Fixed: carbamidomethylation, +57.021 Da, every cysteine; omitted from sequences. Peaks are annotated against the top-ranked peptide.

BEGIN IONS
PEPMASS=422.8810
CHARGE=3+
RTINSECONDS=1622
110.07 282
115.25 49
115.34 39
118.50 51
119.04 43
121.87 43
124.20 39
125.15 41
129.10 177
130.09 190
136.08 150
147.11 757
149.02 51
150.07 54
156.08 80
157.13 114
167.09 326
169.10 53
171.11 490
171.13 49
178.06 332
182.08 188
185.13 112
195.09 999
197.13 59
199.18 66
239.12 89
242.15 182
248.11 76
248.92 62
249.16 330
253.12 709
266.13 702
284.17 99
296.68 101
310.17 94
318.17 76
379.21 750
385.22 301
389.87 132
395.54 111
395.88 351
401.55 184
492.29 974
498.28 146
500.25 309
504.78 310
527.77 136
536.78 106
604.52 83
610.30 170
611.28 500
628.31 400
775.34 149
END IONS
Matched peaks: 147.11 -> y1 +K, 284.17 -> y2 +H, 385.22 -> y3 +T, 500.25 -> y4 +D, 628.31 -> y5 +Q, 775.34 -> y6 +M(ox), 536.78 -> y9^2 +ALL, 195.09 -> b2 +GH, 266.13 -> b3 +A, 379.21 -> b4 +L, 492.29 -> b5 +L, 129.10 -> y1-H2O, 130.09 -> y1-NH3, 610.30 -> y5-H2O, 611.28 -> y5-NH3, 504.78 -> y9-CH4SO^2, 527.77 -> y9-H2O^2, 248.11 -> b3-H2O, 167.09 -> a2, 401.55 -> parent-CH4SO^3, 157.13 -> internal AL-CO, 185.13 -> internal AL, 239.12 -> internal TH, 110.07 -> H immonium
Plausible peptides:
1. GHALLM(ox)QDTHK (99%)
Modifications: oxidation on M6
Molecular formula: C53H87N17O17S
Calculated monoisotopic mass: 1265.6187 Da
Matched intensity: 66%
Neutral mass: 1265.621 Da

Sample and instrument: The sample originates from Homo sapiens. These are HCD spectra.